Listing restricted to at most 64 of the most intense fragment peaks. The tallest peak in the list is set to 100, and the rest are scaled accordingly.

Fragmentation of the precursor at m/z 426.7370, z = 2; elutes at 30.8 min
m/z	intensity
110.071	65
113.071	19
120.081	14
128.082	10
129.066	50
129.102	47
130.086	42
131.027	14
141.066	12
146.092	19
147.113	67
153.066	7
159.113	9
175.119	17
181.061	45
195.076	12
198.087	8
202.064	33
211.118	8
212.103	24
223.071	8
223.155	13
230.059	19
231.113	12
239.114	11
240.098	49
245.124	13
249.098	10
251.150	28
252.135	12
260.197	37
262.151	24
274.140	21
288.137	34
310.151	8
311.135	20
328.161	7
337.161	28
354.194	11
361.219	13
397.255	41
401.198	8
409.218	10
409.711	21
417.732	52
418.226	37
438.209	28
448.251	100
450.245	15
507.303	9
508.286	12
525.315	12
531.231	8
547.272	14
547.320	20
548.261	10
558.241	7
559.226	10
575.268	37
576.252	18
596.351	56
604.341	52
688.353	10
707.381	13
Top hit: QQAQHLK
Reliability: high, 99%
Mods: none
Precursor error: -2.2 ppm
Matched intensity: 54%
Precursor neutral mass: 851.459 Da
Cleavage: one end was not made by the enzyme
Order taken from the database: none
Peak assignments: 110.071 imm H | 129.102 y1-H2O | 130.086 y1-NH3 | 147.113 y1 | 223.155 int HL-CO | 239.114 b2-H2O | 240.098 b2-NH3 | 251.150 int HL | 260.197 y2 | 288.137 b5-H2O²⁺ | 310.151 b3-H2O | 311.135 b3-NH3 | 328.161 b3 | 337.161 int AQH | 354.194 y6-NH3²⁺ | 397.255 y3 | 417.732 parent-H2O²⁺ | 418.226 parent-NH3²⁺ | 438.209 b4-H2O | 450.245 int AQHL | 507.303 y4-H2O | 508.286 y4-NH3 | 525.315 y4 | 575.268 b5-H2O | 576.252 b5-NH3 | 596.351 y5 | 688.353 b6-H2O | 707.381 y6-NH3

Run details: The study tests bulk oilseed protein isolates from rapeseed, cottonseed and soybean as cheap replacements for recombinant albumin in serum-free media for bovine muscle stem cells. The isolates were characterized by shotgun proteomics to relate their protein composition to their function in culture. Recorded for this sample: organism: Brassica napus; material: rapeseed protein isolate; extract: alkaline extraction, acid precipitation, soluble at pH 7.2, ultrafiltration 3 kDa. enzyme=trypsin. MS2 spectra: HCD, acquired on Orbitrap Exploris 480.